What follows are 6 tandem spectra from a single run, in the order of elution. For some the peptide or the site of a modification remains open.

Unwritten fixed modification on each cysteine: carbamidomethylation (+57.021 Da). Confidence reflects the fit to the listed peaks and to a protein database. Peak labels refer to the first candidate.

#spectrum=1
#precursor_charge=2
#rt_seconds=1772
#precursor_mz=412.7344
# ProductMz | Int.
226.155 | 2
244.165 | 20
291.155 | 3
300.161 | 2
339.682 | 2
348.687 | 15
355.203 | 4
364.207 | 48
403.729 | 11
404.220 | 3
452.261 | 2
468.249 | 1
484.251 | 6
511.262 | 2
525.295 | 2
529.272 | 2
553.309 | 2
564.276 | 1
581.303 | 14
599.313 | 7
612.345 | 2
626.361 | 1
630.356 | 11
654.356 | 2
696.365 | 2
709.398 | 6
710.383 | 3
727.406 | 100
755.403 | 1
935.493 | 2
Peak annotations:
mz,ion
244.165,y2 +PK
630.356,y5 +TRE
727.406,y6 +P
364.207,y6++
452.261,b4
581.303,b5 +E
291.155,b5++
339.682,b6++ +P
226.155,y2-H2O
612.345,y5-H2O
709.398,y6-H2O
710.383,y6-NH3
564.276,b5-NH3
553.309,a5
403.729,p-H2O++
404.220,p-NH3++
484.251,PTRE internal
Top candidate: PPTREPK, 99%
Modifications: none
Precursor error: -1.2 ppm
Matched intensity: 84%
From protein: Microtubule-associated protein tau (MAPT, P10636)
Precursor neutral mass: 823.454 Da

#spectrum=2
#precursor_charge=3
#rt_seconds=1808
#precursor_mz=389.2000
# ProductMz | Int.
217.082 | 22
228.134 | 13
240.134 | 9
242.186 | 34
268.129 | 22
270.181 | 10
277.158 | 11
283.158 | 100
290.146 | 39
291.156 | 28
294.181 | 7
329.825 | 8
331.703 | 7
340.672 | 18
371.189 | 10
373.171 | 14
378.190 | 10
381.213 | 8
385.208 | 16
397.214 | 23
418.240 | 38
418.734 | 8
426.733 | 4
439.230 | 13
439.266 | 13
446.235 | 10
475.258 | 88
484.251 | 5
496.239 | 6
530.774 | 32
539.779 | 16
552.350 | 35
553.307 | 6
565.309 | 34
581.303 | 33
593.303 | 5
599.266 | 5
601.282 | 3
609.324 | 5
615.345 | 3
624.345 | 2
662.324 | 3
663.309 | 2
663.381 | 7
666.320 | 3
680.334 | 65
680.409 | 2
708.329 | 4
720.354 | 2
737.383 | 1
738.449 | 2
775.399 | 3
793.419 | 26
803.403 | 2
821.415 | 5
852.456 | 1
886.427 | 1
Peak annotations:
mz,ion
290.146,y2 +DR
418.240,y3 +K
565.309,y4 +F
283.158,y4++
680.334,y5 +D
340.672,y5++
793.419,y6 +L
397.214,y6++
475.258,y7++ +K(fo)
539.779,y8++ +E
217.082,b2 +SE
373.171,b3 +K(fo)
601.282,b5 +LD
496.239,b8++ +FKD
662.324,y5-H2O
663.309,y5-NH3
530.774,y8-H2O++
242.186,K(fo)L-CO internal
270.181,K(fo)L internal
385.208,K(fo)LD internal
Top candidate: SEK(fo)LDFKDR, 90%
Modifications: formylation on K3
Precursor error: +0.6 ppm
Matched intensity: 65%
From protein: Microtubule-associated protein tau (MAPT, P10636)
Precursor neutral mass: 1164.578 Da

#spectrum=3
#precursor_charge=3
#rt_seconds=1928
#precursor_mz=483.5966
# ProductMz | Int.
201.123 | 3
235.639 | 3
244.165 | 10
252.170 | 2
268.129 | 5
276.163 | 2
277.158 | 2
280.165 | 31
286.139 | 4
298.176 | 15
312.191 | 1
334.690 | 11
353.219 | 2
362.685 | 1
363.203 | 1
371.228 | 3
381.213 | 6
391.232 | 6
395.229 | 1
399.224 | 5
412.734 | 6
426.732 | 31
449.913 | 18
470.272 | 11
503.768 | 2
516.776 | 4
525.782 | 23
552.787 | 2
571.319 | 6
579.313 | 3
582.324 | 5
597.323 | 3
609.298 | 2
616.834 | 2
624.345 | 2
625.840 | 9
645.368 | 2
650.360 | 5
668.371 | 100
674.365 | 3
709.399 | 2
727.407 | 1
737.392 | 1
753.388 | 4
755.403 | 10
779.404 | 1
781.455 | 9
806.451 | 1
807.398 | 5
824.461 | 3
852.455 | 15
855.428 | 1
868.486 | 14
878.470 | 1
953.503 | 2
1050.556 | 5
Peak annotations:
mz,ion
244.165,y2 +PK
755.403,y6
852.455,y7 +P
426.732,y7++
953.503,y8 +T
1050.556,y9 +P
525.782,y9++
582.324,y10++ +L
625.840,y11++ +S
674.365,y12++ +P
449.913,y12+++
286.139,b3 +TPS
399.224,b4 +L
597.323,b6 +PT
737.392,y6-H2O
516.776,y9-H2O++
616.834,y11-H2O++
268.129,b3-H2O
381.213,b4-H2O
579.313,b6-H2O
371.228,a4
280.165,PSL-H2O internal
298.176,PSL internal
312.191,LPT internal
395.229,PSLP internal
609.298,PPT(fo)RE internal
Top candidate: TPSLPTPPT(fo)REPK, 85%
Modifications: formylation on T9
Precursor error: +0.6 ppm
Matched intensity: 50%
From protein: Microtubule-associated protein tau (MAPT, P10636)
Precursor neutral mass: 1447.768 Da

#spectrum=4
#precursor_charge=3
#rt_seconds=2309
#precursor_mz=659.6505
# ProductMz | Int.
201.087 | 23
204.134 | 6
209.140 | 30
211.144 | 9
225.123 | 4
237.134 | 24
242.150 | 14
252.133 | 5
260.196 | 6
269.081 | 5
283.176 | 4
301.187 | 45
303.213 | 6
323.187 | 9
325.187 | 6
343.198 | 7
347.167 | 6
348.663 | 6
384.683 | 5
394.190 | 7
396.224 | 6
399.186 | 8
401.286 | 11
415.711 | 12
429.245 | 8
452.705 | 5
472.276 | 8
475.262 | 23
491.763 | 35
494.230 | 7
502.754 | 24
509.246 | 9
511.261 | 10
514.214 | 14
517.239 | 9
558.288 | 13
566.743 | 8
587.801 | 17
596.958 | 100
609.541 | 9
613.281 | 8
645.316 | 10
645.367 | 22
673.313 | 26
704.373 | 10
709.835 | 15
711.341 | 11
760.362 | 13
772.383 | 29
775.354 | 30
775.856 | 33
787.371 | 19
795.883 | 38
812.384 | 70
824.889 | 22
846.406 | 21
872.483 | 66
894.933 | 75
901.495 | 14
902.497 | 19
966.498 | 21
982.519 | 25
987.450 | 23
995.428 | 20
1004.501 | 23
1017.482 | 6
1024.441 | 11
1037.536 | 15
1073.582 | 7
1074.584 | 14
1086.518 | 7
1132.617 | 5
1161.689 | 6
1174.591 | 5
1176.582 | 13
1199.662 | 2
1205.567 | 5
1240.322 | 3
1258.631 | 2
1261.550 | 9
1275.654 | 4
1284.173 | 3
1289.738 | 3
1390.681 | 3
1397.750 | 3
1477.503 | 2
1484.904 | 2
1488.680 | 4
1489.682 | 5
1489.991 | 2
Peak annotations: no assignments
Top candidate: none found
Precursor neutral mass: 1975.930 Da

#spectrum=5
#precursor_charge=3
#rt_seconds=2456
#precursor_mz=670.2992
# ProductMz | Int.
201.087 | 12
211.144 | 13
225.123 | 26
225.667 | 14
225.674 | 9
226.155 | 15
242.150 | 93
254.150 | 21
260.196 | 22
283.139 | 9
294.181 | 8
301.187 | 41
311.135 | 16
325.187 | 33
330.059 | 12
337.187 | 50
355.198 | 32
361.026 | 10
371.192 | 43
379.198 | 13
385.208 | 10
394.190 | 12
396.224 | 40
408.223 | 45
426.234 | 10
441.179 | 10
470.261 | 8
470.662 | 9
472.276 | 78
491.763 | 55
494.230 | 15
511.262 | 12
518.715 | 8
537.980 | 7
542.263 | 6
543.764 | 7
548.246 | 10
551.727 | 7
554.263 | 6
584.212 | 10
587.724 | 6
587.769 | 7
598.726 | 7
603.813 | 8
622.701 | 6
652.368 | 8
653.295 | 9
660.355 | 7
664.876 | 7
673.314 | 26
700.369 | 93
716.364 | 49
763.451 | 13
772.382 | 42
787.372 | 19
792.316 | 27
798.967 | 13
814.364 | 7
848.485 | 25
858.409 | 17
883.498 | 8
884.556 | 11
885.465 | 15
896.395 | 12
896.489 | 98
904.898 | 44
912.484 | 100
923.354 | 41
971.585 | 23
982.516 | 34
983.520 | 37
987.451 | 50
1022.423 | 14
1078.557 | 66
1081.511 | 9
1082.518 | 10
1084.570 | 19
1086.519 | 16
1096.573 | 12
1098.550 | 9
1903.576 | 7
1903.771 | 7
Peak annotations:
mz,ion
548.246,y5
792.316,y7 +ED
923.354,y8 +M
1022.423,y9 +V
904.898,y15++
201.087,b2 +AE
858.409,b7
987.451,b8 +E
494.230,b8++
1086.519,b9 +V
543.764,b9++
283.139,b5-NH3++
Top candidate: AEPRQEFEVMEDHAGTY, 90%
Modifications: none
Precursor error: +6.2 ppm
Matched intensity: 14%
From protein: Microtubule-associated protein tau (MAPT, P10636)
Precursor neutral mass: 2007.876 Da

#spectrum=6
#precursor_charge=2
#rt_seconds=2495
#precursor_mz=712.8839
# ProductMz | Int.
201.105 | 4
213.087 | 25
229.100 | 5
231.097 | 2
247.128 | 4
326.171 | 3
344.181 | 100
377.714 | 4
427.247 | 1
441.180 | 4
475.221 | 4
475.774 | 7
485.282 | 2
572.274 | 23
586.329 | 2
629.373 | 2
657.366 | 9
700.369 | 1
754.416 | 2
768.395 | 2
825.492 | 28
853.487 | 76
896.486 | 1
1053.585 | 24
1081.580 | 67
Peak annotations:
mz,ion
247.128,y2 +DL
344.181,y3 +P
475.221,y4 +M
572.274,y5 +P
768.395,y7 +PV
485.282,b4
586.329,b5 +T
657.366,b6 +A
754.416,b7 +P
377.714,b7++
853.487,b8 +V
427.247,b8++
475.774,b9++ +P
1081.580,b10 +M
326.171,y3-H2O
629.373,a6
825.492,a8
1053.585,a10
201.105,PM-CO internal
213.087,PD internal
229.100,PM internal
441.180,PMPD internal
Top candidate: SRLQTAPVPMPDL, 99%
Modifications: none
Precursor error: +2.7 ppm
Matched intensity: 99%
From protein: Microtubule-associated protein tau (MAPT, P10636)
Precursor neutral mass: 1423.753 Da

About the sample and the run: The sample was taken from Homo sapiens. Recombinant human tau isoforms (2N4R, 1N4R, 0N3R) were phosphorylated in vitro by different kinases (GSK3β, TTBK1, DYRK1A, CDK) or left untreated, to map kinase-specific phosphorylation, acetylation and methylation sites. Digests were analyzed by both CZE-MS/MS and nanoRPLC-MS/MS in technical triplicates, and site lists were compiled across platforms. Recorded for this sample: material: recombinant tau protein; treatment: GSK3β in vitro phosphorylation; tau isoform: 2N4R. Proteolysis was carried out with trypsin. Precursors were fragmented using HCD; instrument: Orbitrap Exploris 480.